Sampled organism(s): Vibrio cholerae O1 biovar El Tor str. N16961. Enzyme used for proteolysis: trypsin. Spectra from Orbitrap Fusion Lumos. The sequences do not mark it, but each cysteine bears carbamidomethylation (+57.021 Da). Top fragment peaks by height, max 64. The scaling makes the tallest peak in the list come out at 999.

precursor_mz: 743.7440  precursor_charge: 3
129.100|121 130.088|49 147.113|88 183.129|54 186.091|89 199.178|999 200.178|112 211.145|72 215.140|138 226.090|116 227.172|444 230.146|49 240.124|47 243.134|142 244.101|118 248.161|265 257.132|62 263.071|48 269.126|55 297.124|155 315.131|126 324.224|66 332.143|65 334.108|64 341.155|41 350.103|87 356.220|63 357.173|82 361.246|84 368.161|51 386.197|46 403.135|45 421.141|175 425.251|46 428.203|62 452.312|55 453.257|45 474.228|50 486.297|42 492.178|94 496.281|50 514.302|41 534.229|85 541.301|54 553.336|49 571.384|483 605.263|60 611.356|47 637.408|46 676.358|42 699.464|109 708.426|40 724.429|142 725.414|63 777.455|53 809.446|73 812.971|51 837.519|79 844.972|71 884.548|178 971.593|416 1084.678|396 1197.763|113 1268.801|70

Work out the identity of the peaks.
130.088: y1-NH3
147.113: y1
211.145: internal PL
215.140: internal IT
243.134: internal LE
248.161: y2
263.071: internal DM[Oxidation]
315.131: internal ENA
334.108: internal DM[Oxidation]A
350.103: internal SDM[Oxidation]
356.220: b3
361.246: y3
421.141: internal ASDM[Oxidation]
486.297: y9++
541.301: b5
571.384: y5
708.426: y13++
777.455: y15-CH4SO++
809.446: y15++
812.971: y16-CH4SO++
844.972: y16++
971.593: y9
1084.678: y10
1197.763: y11
1268.801: y12

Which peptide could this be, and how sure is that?
LLENAASDM[Oxidation]AIISGQKPLITK
Probability: 99%
Next best: -

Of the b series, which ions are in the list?
b3 and b5.

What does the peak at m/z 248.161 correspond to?
The ion observed at m/z 248.161 is y2. It represents the last 2 residues (TK), charge 1+.